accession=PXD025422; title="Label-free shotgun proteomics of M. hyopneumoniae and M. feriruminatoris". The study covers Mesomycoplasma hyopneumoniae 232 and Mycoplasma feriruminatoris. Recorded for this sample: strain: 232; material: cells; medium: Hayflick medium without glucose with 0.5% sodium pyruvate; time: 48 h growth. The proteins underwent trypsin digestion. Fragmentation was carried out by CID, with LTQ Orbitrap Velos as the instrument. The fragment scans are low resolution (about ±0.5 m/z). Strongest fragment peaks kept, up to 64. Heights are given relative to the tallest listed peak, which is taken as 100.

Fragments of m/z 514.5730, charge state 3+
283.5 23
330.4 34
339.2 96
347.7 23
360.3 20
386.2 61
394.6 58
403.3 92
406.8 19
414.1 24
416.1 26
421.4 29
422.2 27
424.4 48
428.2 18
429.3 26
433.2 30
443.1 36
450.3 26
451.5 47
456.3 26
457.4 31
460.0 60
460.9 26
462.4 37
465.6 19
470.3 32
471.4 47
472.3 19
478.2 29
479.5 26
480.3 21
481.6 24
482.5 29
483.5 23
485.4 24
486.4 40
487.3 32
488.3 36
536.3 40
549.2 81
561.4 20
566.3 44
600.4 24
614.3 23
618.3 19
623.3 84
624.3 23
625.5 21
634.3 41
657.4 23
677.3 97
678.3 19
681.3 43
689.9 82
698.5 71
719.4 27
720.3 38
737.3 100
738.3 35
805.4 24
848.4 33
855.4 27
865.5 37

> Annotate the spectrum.
y(3) = 422.2; y(4) = 536.3; y(5) = 623.3; y(6) = 737.3; y(7) = 865.5; y(7)^2 = 433.2; b(3) = 386.2; b(4) = 549.2; b(5) = 677.3; b(5)^2 = 339.2; b(6) = 805.4; b(6)^2 = 403.3; b(7)^2 = 460.0; b(10)^2 = 634.3; b(11)^2 = 698.5; y(5) M+1 = 624.3; b(5) M+1 = 678.3; y(6) M+1 = 738.3

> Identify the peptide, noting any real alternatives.
1. DRNYQQNSNFQK - 99%